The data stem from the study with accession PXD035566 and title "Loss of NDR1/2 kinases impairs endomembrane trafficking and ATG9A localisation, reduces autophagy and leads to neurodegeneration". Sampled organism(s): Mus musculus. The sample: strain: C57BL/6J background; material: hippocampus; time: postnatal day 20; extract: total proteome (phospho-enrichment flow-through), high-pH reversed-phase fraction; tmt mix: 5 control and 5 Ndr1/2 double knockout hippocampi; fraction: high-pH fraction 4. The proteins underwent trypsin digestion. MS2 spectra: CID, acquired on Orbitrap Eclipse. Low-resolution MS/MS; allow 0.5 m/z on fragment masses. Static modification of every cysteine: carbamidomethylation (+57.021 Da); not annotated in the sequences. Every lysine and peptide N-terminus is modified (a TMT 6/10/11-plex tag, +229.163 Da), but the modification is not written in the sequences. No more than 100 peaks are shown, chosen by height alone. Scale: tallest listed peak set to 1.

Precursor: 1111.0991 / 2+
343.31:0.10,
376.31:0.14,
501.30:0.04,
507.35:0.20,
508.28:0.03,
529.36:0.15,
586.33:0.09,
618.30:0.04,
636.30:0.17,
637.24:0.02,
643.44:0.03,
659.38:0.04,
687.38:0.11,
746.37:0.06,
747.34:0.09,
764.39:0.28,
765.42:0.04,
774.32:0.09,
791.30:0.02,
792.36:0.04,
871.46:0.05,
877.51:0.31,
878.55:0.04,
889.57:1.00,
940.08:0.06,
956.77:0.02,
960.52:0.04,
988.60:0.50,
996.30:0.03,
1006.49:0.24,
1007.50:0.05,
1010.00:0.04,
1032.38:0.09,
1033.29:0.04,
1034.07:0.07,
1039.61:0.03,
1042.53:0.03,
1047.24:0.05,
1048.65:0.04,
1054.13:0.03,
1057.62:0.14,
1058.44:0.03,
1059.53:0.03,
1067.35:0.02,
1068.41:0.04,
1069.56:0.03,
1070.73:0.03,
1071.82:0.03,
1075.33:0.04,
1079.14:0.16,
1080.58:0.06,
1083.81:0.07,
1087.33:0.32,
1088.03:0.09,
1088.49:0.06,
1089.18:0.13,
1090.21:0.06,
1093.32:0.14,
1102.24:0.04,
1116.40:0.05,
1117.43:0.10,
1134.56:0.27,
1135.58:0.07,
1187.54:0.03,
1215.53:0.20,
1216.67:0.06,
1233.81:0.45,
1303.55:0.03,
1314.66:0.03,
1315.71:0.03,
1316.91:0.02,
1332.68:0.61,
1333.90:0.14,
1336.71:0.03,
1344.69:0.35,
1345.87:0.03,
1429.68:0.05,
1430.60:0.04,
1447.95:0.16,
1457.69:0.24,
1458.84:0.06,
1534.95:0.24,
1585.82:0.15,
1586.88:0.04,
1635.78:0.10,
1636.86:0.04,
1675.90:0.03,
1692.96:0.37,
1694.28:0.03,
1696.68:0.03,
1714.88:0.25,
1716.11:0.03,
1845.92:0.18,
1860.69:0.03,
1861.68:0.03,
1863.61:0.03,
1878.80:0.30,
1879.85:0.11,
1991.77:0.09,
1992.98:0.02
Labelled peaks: 376.31 y1 +K, 507.35 y2 +M, 636.30 y3 +E, 764.39 y4 +Q, 877.51 y5 +I, 1006.49 y6 +E, 1134.56 y7 +Q, 1233.81 y8 +V, 1332.68 y9 +V, 1447.95 y10 +D, 1534.95 y11 +S, 1635.78 y12 +T, 1692.96 y13 +G, 1878.80 y14 +W, 940.08 y14++, 343.31 b1 +L, 529.36 b2 +W, 586.33 b3 +G, 687.38 b4 +T, 774.32 b5 +S, 889.57 b6 +D, 988.60 b7 +V, 1087.33 b8 +V, 1215.53 b9 +Q, 1344.69 b10 +E, 1457.69 b11 +I, 1585.82 b12 +Q, 1714.88 b13 +E, 1845.92 b14 +M, 618.30 y3-H2O, 747.34 y4-NH3, 1117.43 y7-NH3, 1314.66 y9-H2O, 1315.71 y9-NH3, 1675.90 y13-NH3, 871.46 b6-H2O, 501.30 a2, 659.38 a4, 960.52 a7, 1102.24 parent-H2O++, 508.28 y2 13C, 637.24 y3 13C, 765.42 y4 13C, 878.55 y5 13C, 1007.50 y6 13C, 1135.58 y7 13C, 1345.87 b10 13C, 1458.84 b11 13C, 1586.88 b12 13C, 1636.86 y12 13C, 1879.85 y14 13C
Best candidate: LWGTSDVVQEIQEMK, probability 99%
Mass error: -1.3 ppm; Matched intensity: 78%; Bond coverage: 14 of 14; Protein: Solute carrier family 2, facilitated glucose transporter member 3 (Slc2a3, P32037); Location: 229-243; Species: Mus musculus; Neutral mass: 2220.184 Da; Residues whose order the peaks leave open: none